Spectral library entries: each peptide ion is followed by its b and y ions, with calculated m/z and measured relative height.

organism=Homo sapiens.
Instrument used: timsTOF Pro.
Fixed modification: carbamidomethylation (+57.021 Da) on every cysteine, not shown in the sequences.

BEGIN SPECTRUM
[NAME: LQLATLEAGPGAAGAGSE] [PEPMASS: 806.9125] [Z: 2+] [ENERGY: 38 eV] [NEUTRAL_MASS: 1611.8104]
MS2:
242.150: 35.5 <b2>
292.114: 39.5 <y3>
355.234: 39.5 <b3>
363.151: 51.5 <y4>
420.173: 35.0 <y5>
426.271: 34.5 <b4>
491.210: 28.0 <y6>
527.319: 76.0 <b5>
562.247: 41.0 <y7>
640.403: 42.5 <b6>
716.321: 44.5 <y9>
773.342: 43.5 <y10>
840.483: 25.0 <b8>
844.380: 100.0 <y11>
897.504: 40.5 <b9>
973.422: 34.0 <y12>
994.557: 19.5 <b10>
1051.578: 29.0 <b11>
1122.615: 30.0 <b12>
1193.652: 28.5 <b13>
END SPECTRUM

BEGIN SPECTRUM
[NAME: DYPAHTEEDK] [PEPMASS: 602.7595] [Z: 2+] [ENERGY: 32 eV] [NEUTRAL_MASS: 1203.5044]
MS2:
376.150: 100.0 <b3>
520.225: 82.7 <y4>
584.246: 27.8 <b5>
758.332: 67.7 <y6>
829.369: 15.0 <y7>
926.421: 88.0 <y8>
1058.406: 53.4 <b9>
END SPECTRUM

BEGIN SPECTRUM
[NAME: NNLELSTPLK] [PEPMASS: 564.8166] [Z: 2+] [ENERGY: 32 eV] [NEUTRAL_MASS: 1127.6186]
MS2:
229.093: 74.3 <b2>
357.250: 31.7 <y3>
458.297: 70.7 <y4>
545.329: 35.3 <y5>
658.413: 56.3 <y6>
787.456: 100.0 <y7>
869.436: 34.7 <b8>
900.540: 30.5 <y8>
END SPECTRUM

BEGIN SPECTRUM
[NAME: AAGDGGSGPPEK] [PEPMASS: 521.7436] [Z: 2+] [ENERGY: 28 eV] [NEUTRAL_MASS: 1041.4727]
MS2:
470.261: 68.5 <y4>
614.314: 24.1 <y6>
728.357: 52.8 <y8>
900.406: 100.0 <y10>
971.443: 81.5 <y11>
END SPECTRUM

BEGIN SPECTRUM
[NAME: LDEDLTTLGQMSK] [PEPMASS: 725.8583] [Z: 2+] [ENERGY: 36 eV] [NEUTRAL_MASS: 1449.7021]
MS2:
365.185: 49.4 <y3>
473.188: 64.1 <b4>
550.265: 31.4 <y5>
586.272: 28.2 <b5>
663.349: 47.4 <y6>
687.320: 28.2 <b6>
764.397: 64.7 <y7>
865.445: 30.8 <y8>
978.529: 46.8 <y9>
1093.556: 100.0 <y10>
1222.598: 53.9 <y11>
1304.604: 49.4 <b12>
1337.625: 26.9 <y12>
END SPECTRUM

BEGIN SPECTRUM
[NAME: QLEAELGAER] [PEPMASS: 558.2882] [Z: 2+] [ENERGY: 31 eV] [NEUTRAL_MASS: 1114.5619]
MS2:
242.150: 37.3 <b2>
371.193: 41.2 <b3>
375.199: 19.0 <y3>
432.220: 88.5 <y4>
545.304: 93.9 <y5>
571.272: 3.2 <b5>
674.347: 40.5 <y6>
684.356: 38.4 <b6>
745.384: 72.8 <y7>
874.427: 100.0 <y8>
987.511: 54.8 <y9>
END SPECTRUM

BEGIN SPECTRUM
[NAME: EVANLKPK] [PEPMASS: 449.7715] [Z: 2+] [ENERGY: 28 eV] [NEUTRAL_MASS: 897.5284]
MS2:
244.166: 100.0 <y2>
372.261: 94.0 <y3>
485.345: 42.0 <y4>
527.282: 28.3 <b5>
599.388: 65.3 <y5>
655.377: 30.1 <b6>
670.425: 39.7 <y6>
769.493: 47.0 <y7>
END SPECTRUM

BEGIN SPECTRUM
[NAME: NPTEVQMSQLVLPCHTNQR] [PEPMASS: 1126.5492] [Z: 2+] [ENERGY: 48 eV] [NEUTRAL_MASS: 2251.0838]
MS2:
417.220: 87.7 <y3>
518.268: 47.5 <y4>
541.262: 87.7 <b5>
669.320: 48.4 <b6>
800.361: 29.5 <b7>
912.410: 59.8 <y7>
1015.451: 45.1 <b9>
1025.495: 74.6 <y8>
1124.563: 77.9 <y9>
1128.535: 92.6 <b10>
1237.647: 100.0 <y10>
1340.688: 43.4 <b12>
1583.778: 24.6 <y13>
END SPECTRUM

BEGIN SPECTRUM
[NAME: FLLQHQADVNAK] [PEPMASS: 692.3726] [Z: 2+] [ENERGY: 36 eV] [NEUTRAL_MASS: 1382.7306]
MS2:
261.160: 53.8 <b2>
374.244: 100.0 <b3>
431.261: 44.6 <y4>
546.288: 26.7 <y5>
617.325: 16.2 <y6>
639.361: 38.7 <b5>
745.384: 32.5 <y7>
767.420: 20.4 <b6>
838.457: 26.7 <b7>
882.443: 29.6 <y8>
953.484: 53.8 <b8>
1010.501: 28.8 <y9>
1052.552: 25.4 <b9>
1123.585: 3.8 <y10>
1166.595: 24.6 <b10>
END SPECTRUM